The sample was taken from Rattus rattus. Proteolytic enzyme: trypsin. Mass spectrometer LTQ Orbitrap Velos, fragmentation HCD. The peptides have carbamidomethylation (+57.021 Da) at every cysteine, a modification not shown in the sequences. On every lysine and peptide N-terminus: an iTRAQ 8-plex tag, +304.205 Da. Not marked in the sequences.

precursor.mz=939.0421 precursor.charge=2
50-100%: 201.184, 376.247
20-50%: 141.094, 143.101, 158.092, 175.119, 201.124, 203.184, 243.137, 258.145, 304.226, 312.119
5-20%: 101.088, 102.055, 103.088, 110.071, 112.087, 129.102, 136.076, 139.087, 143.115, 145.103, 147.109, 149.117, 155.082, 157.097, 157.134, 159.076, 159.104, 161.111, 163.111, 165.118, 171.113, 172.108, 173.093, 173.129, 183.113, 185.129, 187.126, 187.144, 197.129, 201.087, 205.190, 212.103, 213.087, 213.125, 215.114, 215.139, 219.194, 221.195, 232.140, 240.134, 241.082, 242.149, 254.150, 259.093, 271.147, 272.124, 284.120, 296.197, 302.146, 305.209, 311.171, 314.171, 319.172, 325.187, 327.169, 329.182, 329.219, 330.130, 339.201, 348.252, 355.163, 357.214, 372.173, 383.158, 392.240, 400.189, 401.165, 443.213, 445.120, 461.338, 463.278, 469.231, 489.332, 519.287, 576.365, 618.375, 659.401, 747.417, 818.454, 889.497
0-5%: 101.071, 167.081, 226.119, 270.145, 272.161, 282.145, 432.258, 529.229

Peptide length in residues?
It contains 16 residues.

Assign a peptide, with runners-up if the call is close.
1) ALEEAAVTGVLSLSGR (prob. 0.90)

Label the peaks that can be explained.
175.119 = y(1) | 232.140 = y(2) | 319.172 = y(3) | 432.258 = y(4) | 519.287 = y(5) | 376.247 = b(1) | 489.332 = b(2) | 618.375 = b(3) | 747.417 = b(4) | 818.454 = b(5) | 889.497 = b(6) | 158.092 = y(1)-NH3 | 215.114 = y(2)-NH3 | 302.146 = y(3)-NH3 | 348.252 = a(1) | 461.338 = a(2) | 240.134 = int VTG-H2O | 242.149 = int AAV | 254.150 = int AVT-H2O | 258.145 = int VTG | 272.124 = int EAA | 272.161 = int AVT | 312.119 = int EEA-H2O | 329.182 = int AVTG | 330.130 = int EEA | 357.214 = int VTGV | 372.173 = int LEE | 401.165 = int EEAA | 443.213 = int LEEA | 102.055 = immonium E | 112.087 = immonium R-NH3 | 305.209 = cleaved tag